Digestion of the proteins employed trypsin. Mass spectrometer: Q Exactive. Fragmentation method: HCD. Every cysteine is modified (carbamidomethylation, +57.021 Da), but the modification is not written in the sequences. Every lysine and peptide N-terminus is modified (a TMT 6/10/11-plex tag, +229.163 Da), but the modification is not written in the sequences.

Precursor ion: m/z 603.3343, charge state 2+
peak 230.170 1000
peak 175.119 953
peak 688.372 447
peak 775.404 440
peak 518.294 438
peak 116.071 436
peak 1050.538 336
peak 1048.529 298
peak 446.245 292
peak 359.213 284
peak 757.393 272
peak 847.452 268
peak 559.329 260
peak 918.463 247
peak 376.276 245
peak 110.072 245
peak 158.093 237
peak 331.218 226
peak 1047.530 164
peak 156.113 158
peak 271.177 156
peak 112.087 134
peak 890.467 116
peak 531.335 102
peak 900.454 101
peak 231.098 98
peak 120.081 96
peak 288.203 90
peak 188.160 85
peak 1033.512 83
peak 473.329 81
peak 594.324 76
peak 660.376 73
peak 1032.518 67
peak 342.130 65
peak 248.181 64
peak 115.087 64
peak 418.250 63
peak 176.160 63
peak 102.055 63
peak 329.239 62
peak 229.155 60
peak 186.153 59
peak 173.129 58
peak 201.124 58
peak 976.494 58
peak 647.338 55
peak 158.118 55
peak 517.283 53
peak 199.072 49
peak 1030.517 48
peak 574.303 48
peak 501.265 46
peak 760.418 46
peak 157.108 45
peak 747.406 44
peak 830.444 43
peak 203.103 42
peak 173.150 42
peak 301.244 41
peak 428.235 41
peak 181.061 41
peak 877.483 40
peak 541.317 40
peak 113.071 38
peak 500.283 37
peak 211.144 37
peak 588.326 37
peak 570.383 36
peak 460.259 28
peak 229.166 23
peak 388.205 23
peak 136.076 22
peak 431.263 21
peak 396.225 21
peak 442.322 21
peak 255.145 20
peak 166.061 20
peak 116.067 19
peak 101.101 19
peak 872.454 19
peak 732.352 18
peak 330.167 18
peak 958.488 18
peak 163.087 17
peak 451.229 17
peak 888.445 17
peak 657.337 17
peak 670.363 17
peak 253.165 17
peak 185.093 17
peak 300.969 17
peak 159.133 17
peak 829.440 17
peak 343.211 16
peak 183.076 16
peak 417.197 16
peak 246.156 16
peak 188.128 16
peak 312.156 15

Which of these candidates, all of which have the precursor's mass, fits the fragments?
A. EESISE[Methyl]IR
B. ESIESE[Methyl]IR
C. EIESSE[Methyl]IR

B - ESIESE[Methyl]IR.

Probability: 90%
Marked peaks: 102.055 [immonium E], 112.087 [immonium R-NH3], 157.108 [y1-H2O+], 158.093 [y1-NH3+], 173.129 [int. SI-CO], 175.119 [y1+], 201.124 [int. SI], 203.103 [int. SE[Methyl]-CO], 230.170 [tag ion], 231.098 [int. SE[Methyl]], 271.177 [y2-NH3+], 288.203 [y2+], 312.156 [int. SIE-H2O], 330.167 [int. SIE], 331.218 [a1+], 359.213 [b1+], 417.197 [int. SIES], 418.250 [a2+], 428.235 [b2-H2O+], 431.263 [y3+], 446.245 [b2+], 500.283 [y4-H2O+], 501.265 [y4-NH3+], 518.294 [y4+], 531.335 [a3+], 541.317 [b3-H2O+], 559.329 [b3+], 594.324 [prec-H2O++], 647.338 [y5+], 660.376 [a4+], 670.363 [b4-H2O+], 688.372 [b4+], 747.406 [a5+], 757.393 [b5-H2O+], 760.418 [y6+], 775.404 [b5+], 829.440 [y7-H2O+], 847.452 [y7+], 890.467 [a6+], 900.454 [b6-H2O+], 918.463 [b6+]